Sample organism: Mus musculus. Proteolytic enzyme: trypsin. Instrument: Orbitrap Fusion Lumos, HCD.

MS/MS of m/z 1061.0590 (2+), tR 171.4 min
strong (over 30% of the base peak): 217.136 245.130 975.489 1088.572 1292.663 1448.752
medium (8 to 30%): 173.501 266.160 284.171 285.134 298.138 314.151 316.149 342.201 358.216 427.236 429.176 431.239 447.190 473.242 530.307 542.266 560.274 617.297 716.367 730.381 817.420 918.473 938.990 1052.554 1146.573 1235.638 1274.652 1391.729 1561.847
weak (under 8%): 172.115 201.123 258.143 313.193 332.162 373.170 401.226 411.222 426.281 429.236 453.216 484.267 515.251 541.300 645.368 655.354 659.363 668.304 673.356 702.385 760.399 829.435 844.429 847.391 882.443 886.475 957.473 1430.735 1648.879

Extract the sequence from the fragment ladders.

The neutral mass calculated from the precursor m/z 1061.0590 and charge 2+ is 2120.103 Da.

y ions, from the C-terminus, starting at water plus a proton (19.018):
y2 284.171: +265.153 = a gap that could be H + K
y3 431.239: +147.068 = F
y4 530.307: +99.068 = V
y6 760.399: +230.092 = a gap that could be E + T, or M + V
y7 817.420: +57.021 = G
y8 918.473: +101.053 = T
y9 975.489: +57.016 = G
y10 1088.572: +113.083 = L/I
y11 1235.638: +147.066 = F
y12 1292.663: +57.025 = G
y13 1391.729: +99.066 = V
y14 1448.752: +57.023 = G
y15 1561.847: +113.095 = L/I
y16 1648.879: +87.032 = S
Step from the final y ion to the whole peptide (MH+): 472.23 = an unresolved gap

b ladder as read from the N-terminus, with a proton (1.007) as the base:
b2 245.130: +244.123 = a gap that could be F + P, or L/I + M
b3 358.216: +113.086 = L/I
b4 473.242: +115.026 = D
b5 560.274: +87.032 = S
b6 673.356: +113.082 = L/I
b7 730.381: +57.025 = G
b? 886.475: +156.094 = a gap that could be R, or G + V

Together the steps give [244.123 Da]LDSLGVGFLGTG[230.092 Da]VF[265.153 Da], with each open stretch written as its mass. Any L could be I.

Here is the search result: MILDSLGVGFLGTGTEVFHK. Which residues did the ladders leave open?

MI accounts for the 244.123 gap (calc. 244.125).
TE accounts for the 230.092 gap (calc. 230.090).
HK accounts for the 265.153 gap (calc. 265.154).
Its calculated mass is 2120.098 Da, and the precursor gives 2120.103.

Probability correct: 0.99
Peak annotations: 201.123 int(SL), 217.136 a2, 245.130 b2, 258.143 int(SLG), 266.160 y2-H2O, 284.171 y2, 285.134 int(FH), 298.138 int(LDS-H2O), 316.149 int(LDS), 342.201 int(ILD), 358.216 b3, 373.170 int(DSLG), 429.236 int(ILDS), 431.239 y3, 473.242 b4, 530.307 y4, 542.266 b5-H2O, 560.274 b5, 645.368 a6, 655.354 b6-H2O, 673.356 b6, 702.385 a7, 716.367 y14-NH3 2+, 730.381 b7, 760.399 y6, 817.420 y7, 882.443 y17 2+, 886.475 b9, 918.473 y8, 938.990 y18 2+, 957.473 y9-H2O, 975.489 y9, 1052.554 precursor-NH3 2+, 1088.572 y10, 1235.638 y11, 1274.652 y12-H2O, 1292.663 y12, 1391.729 y13, 1430.735 y14-H2O, 1448.752 y14, 1561.847 y15, 1648.879 y16